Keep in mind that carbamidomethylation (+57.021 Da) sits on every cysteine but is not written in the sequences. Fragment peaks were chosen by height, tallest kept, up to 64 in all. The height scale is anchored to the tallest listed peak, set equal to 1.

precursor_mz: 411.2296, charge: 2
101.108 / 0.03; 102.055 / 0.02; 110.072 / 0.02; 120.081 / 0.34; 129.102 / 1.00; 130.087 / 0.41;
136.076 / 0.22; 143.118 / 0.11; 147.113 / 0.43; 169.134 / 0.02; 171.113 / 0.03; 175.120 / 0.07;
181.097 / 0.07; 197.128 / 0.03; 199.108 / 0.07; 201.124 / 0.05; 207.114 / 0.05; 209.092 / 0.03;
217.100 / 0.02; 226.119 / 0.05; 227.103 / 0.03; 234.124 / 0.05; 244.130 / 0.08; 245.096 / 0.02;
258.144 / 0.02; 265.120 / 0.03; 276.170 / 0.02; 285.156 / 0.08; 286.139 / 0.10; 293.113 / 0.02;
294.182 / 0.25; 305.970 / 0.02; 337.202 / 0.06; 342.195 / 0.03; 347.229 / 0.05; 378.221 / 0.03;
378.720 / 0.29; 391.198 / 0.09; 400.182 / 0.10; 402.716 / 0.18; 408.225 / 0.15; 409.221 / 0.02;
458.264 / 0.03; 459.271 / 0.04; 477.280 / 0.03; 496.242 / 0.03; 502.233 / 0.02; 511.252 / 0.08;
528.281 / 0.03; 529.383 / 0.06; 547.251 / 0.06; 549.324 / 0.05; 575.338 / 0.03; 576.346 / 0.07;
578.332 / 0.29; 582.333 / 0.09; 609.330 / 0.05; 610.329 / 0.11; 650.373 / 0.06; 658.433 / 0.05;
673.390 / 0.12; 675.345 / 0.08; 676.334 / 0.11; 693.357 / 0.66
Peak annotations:
147.11 → y1 +K
294.18 → y2 +F
408.23 → y3 +N
578.33 → y5 +GL
693.36 → y6 +D
244.13 → b2 +KD
528.28 → b5 +GLN
675.35 → b6 +F
129.10 → y1-H2O
130.09 → y1-NH3
276.17 → y2-H2O
391.20 → y3-NH3
676.33 → y6-NH3
226.12 → b2-H2O
227.10 → b2-NH3
199.11 → b4-NH3++
511.25 → b5-NH3
101.11 → a1
402.72 → p-NH3++
143.12 → int. GL-CO
171.11 → int. GL
285.16 → int. GLN
286.14 → int. DGL
400.18 → int. DGLN
120.08 → imm F
Leading candidate: KDGLNFK
How sure: secure, 99%
Modified residues: none
Formula: C37H60N10O11
Calculated monoisotopic mass: 820.4443 Da
Explained intensity: 69%
Backbone bonds with an ion: 5 of 6
Species: Clostridioides difficile
Precursor neutral mass: 820.445 Da
Order taken from the database: G3-L4

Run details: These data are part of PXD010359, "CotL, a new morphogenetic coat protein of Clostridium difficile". Species: Clostridioides difficile 630. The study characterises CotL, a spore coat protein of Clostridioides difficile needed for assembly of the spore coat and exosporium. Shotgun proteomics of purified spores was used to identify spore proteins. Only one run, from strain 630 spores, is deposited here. Conditions of this sample: strain: 630; material: spores; extract: total spore proteins, urea 8 M. The protease used was trypsin. The fragmentation method was HCD, and the measurements were made on Q Exactive HF.